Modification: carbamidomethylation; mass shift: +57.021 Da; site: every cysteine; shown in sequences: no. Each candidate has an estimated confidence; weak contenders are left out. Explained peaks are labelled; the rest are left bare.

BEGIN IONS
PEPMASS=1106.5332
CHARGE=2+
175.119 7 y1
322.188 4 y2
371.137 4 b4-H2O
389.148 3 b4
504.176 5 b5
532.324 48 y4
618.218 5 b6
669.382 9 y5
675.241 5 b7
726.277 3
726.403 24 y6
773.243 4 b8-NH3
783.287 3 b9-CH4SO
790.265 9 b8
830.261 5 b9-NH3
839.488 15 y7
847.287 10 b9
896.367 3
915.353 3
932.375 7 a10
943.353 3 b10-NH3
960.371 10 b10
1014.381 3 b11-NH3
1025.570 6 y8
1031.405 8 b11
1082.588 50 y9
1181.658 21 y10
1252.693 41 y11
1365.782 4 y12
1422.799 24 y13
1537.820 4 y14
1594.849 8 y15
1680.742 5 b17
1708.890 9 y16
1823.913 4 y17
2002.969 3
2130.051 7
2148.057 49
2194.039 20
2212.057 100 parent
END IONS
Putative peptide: [Delta:H(2)C(2)]-AGSM[Oxidation]DNGDGIAVGWLGHPIFR (prob. 0.60)

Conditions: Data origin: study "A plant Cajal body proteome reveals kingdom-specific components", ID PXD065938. The sample originates from Nicotiana benthamiana. Sample details: material: leaf nuclear fractions and isolated Cajal bodies; extract: fluorescence-activated sorted nuclei and particles, crosslink reversed; method: label-free, Orbitrap Exploris 480, top20 HCD; pooled peak list. Digestion protease: trypsin. Fragments with a clear isotope pattern were recalculated as singly charged ions.